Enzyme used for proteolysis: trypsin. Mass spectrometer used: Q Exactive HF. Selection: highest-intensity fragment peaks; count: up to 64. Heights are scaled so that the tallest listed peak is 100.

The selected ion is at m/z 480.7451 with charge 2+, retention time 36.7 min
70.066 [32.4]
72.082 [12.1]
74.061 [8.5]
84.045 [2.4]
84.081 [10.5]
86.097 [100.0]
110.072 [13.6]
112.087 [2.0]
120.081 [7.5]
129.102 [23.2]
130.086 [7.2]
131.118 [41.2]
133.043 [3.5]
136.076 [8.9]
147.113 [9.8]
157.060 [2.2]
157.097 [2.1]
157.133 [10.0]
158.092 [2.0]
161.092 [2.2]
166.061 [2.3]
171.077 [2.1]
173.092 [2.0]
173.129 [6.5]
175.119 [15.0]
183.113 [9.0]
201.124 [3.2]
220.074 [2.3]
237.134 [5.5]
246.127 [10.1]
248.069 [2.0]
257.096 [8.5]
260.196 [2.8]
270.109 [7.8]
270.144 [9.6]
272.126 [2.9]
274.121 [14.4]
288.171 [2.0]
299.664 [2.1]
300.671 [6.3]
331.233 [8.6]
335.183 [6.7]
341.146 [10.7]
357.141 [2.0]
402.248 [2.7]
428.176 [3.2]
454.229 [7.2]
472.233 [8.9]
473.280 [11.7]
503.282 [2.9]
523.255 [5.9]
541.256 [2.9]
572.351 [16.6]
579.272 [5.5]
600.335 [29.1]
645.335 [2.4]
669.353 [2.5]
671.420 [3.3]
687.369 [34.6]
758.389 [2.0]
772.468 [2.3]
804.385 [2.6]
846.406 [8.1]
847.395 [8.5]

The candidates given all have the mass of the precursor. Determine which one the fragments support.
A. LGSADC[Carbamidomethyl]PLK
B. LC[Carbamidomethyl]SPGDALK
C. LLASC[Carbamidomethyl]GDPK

B
The b and y ion matches total 3 for A, 9 for B and 2 for C.

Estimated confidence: 99%
Peak annotations: imm. L/I (86.10), y7 (687.37), imm. P (70.07), y6 (600.34), y1-H2O (129.10), b2 (274.12), PGDA internal (341.15), imm. K-NH3 (84.08), a2 (246.13), y1 (147.11), precursor-NH3(2+) (472.23), y3 (331.23), y8 (847.40), PGD internal (270.11), PGDAL internal (454.23), y1-NH3 (130.09), y7-H2O(2+) (335.18), y6(2+) (300.67), imm. C(cam) (133.04), y5 (503.28), y2 (260.20), y7-H2O (669.35), C[Carbamidomethyl]S-CO internal (220.07), C[Carbamidomethyl]S internal (248.07), SPGD internal (357.14)